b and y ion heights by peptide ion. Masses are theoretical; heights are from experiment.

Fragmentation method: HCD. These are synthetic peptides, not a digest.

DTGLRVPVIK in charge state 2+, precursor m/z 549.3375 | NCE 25
147.113 43 <y1>
217.082 3 <b2>
260.197 26 <y2>
274.103 1 <b3>
370.208 7 <b7++>
419.743 7 <b8++>
441.300 5 <y8++>
456.318 7 <y4>
476.285 4 <b9++>
491.824 100 <y9++>
543.289 3 <b5>
555.386 3 <y5>
642.357 9 <b6>
711.488 2 <y6>
838.478 57 <b8>
881.593 4 <y8>
951.562 50 <b9>

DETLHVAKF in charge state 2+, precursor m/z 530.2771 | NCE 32
166.086 72 <y1>
245.077 100 <b2>
294.181 46 <y2>
301.176 19 <y5++>
346.124 54 <b3>
357.719 9 <y6++>
365.218 37 <y3>
408.242 32 <y7++>
447.738 7 <b8++>
459.209 4 <b4>
464.287 31 <y4>
472.764 14 <y8++>
596.267 71 <b5>
601.346 66 <y5>
695.336 58 <b6>
714.430 23 <y6>
766.373 58 <b7>
815.477 40 <y7>
894.468 9 <b8>

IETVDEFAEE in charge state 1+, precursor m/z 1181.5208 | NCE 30
243.134 99 <b2>
344.182 100 <b3>
558.277 54 <b5>
687.320 24 <b6>
834.388 26 <b7>